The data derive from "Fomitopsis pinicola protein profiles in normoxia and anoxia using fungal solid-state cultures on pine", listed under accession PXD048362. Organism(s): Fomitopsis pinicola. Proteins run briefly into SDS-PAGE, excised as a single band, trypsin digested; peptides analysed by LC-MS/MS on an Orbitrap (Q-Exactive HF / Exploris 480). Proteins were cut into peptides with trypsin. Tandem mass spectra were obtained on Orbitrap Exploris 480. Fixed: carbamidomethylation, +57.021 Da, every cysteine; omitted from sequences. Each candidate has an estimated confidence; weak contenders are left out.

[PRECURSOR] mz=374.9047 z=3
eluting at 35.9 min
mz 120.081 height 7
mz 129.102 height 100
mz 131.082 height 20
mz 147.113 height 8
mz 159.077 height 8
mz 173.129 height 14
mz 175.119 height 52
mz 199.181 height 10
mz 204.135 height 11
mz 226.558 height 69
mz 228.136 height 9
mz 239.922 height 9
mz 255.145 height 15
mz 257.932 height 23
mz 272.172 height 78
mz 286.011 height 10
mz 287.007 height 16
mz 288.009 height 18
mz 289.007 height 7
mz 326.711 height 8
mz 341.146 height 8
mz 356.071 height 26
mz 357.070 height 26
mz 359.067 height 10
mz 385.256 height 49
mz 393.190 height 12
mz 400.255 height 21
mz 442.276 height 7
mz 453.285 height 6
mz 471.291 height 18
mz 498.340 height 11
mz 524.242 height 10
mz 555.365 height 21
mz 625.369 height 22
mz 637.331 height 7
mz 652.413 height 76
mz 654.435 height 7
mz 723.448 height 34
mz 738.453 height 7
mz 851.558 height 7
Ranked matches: {"ASLKAPGILPR": "very strong, 99%"}
Formula: C51H91N15O13 | Mass error: +0.2 ppm | Cleavages seen: 9 of 10 | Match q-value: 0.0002 | Order not fixed by the main ion series: A1-S2
Identified fragments:
mz 120.081 height 7 label unassigned
mz 129.102 height 100 label unassigned
mz 131.082 height 20 label a2
mz 147.113 height 8 label unassigned
mz 159.077 height 8 label b2
mz 173.129 height 14 label unassigned
mz 175.119 height 52 label y1
mz 199.181 height 10 label unassigned
mz 204.135 height 11 label unassigned
mz 226.558 height 69 label unassigned
mz 228.136 height 9 label unassigned
mz 239.922 height 9 label unassigned
mz 255.145 height 15 label y2-NH3
mz 257.932 height 23 label unassigned
mz 272.172 height 78 label y2
mz 286.011 height 10 label unassigned
mz 287.007 height 16 label unassigned
mz 288.009 height 18 label unassigned
mz 289.007 height 7 label unassigned
mz 326.711 height 8 label y6²⁺
mz 341.146 height 8 label unassigned
mz 356.071 height 26 label unassigned
mz 357.070 height 26 label unassigned
mz 359.067 height 10 label unassigned
mz 385.256 height 49 label y3
mz 393.190 height 12 label unassigned
mz 400.255 height 21 label b4
mz 442.276 height 7 label unassigned
mz 453.285 height 6 label b5-H2O
mz 471.291 height 18 label b5
mz 498.340 height 11 label y4
mz 524.242 height 10 label unassigned
mz 555.365 height 21 label y5
mz 625.369 height 22 label b7
mz 637.331 height 7 label unassigned
mz 652.413 height 76 label y6
mz 654.435 height 7 label unassigned
mz 723.448 height 34 label y7
mz 738.453 height 7 label b8
mz 851.558 height 7 label y8